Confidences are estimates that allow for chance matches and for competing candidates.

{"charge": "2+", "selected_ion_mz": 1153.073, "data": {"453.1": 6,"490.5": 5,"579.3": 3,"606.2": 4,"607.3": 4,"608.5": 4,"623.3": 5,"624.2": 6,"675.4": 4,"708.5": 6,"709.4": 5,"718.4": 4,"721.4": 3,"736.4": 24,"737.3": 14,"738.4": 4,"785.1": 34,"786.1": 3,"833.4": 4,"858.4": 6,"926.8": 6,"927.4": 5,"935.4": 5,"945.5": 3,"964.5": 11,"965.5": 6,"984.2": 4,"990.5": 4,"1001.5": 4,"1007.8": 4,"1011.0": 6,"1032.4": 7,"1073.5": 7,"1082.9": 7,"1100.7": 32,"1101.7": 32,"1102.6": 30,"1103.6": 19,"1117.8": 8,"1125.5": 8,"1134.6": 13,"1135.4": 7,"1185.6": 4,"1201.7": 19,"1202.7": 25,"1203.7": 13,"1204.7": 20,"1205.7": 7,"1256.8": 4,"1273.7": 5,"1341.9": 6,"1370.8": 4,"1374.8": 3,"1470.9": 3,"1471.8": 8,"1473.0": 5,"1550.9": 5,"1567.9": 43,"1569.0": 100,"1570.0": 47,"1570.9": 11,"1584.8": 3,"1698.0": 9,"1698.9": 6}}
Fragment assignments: nothing assigned
Call: no confident match
Neutral mass: 2304.131 Da

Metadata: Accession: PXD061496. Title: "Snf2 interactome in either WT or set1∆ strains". The sample was sourced from Saccharomyces cerevisiae. The digestion used trypsin. Instrument used: Orbitrap Fusion. The fragment scans are low resolution (about ±0.5 m/z).